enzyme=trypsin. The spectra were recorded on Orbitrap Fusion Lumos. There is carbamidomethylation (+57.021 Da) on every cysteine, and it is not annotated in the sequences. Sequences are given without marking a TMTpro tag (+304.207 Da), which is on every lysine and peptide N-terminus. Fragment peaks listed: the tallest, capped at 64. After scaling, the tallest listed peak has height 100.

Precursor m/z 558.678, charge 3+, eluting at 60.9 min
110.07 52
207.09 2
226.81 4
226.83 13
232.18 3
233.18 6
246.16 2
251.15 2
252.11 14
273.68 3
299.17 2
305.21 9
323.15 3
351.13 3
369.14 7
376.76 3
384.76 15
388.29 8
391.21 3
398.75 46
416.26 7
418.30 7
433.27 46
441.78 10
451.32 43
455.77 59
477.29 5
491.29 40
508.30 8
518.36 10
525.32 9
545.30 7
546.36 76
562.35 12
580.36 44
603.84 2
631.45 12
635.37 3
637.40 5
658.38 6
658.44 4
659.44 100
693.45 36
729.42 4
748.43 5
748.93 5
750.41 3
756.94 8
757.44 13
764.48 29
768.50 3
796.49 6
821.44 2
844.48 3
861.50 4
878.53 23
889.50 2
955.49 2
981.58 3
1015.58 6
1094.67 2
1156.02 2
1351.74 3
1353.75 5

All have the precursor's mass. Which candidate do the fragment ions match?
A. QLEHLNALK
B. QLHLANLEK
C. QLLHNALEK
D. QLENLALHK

(C)
The b and y ions that match come to 3 for A, 11 for B, 16 for C and 3 for D.

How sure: 99%
Peak annotations: 110.07 -> immonium H | 251.15 -> internal-LH | 252.11 -> internal-HN | 299.17 -> internal-NAL | 305.21 -> cleaved tag | 323.15 -> internal-HNA | 398.75 -> b4^2 | 433.27 -> b1 | 451.32 -> y1 | 455.77 -> b5^2 | 491.29 -> b6^2 | 508.30 -> y6^2 | 518.36 -> a2 | 546.36 -> b2 | 562.35 -> y2-H2O | 580.36 -> y2 | 603.84 -> b8-NH3^2 | 631.45 -> a3 | 659.44 -> b3 | 693.45 -> y3 | 764.48 -> y4 | 768.50 -> a4 | 796.49 -> b4 | 861.50 -> y5-NH3 | 878.53 -> y5 | 981.58 -> b6 | 1015.58 -> y6 | 1094.67 -> b7